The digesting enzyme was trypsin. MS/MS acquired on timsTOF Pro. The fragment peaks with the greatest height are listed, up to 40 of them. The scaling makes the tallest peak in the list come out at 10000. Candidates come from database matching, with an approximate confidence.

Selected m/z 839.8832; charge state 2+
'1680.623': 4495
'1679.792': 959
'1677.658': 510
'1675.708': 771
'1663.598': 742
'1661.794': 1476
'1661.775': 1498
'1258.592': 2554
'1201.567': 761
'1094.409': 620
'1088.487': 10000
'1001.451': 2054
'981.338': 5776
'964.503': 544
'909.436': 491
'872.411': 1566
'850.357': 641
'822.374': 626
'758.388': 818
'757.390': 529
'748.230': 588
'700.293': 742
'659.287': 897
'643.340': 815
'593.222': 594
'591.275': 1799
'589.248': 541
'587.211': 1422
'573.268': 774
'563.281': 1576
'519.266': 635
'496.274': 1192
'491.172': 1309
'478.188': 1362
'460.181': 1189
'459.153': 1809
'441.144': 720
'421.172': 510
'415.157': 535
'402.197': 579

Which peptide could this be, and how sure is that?
ADFSGISEDNFYVSK
Confidence: 0.99

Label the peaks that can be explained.
1088.487 y9 | 1258.592 y11 | 1001.451 y8 | 591.275 b6 | 563.281 a6 | 872.411 y7 | 478.188 b5 | 496.274 y4 | 460.181 b5-H2O | 643.340 y5 | 573.268 b6-H2O | 1201.567 y10 | 757.390 y6 | 421.172 b4

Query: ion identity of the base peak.
The annotation at m/z 1088.487 is y9, which stands for the last 9 residues (SEDNFYVSK), charge 1+.

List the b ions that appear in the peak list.
b4, b5 and b6.

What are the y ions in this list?
y4, y5, y6, y7, y8, y9, y10 and y11.